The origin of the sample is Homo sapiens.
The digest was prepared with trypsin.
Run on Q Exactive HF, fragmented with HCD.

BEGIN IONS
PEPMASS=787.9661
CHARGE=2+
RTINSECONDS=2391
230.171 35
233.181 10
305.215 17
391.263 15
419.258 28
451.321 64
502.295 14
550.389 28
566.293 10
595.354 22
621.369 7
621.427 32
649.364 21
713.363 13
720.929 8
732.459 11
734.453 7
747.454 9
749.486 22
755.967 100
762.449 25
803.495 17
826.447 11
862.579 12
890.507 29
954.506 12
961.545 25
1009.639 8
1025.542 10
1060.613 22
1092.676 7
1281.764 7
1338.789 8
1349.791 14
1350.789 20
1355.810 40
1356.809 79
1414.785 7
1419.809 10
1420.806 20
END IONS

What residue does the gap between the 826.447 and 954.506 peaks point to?
The spacing of 128.059 matches glutamine (Q), whose residue mass is 128.059.

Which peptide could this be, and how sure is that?
1. (tmtpro)-NM(ox)FLQAVK(tmtpro) 99%

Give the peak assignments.
intact tag 305.215, a_1 391.263, b_1 419.258, y_1 451.321, b_2-64 502.295, y_2 550.389, b_2 566.293, y_3 621.427, b_3-64 649.364, b_3 713.363, y_4-17 732.459, y_4 749.486, p-64^2+ 755.967, b_4-64 762.449, b_4 826.447, b_5-64 890.507, b_5 954.506, b_6-64 961.545, y_6 1009.639, b_6 1025.542, b_7-64 1060.613, y_7-64 1092.676

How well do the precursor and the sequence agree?
The computed m/z is 787.9646; the error is therefore +1.9 ppm.

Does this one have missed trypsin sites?
No missed cleavages.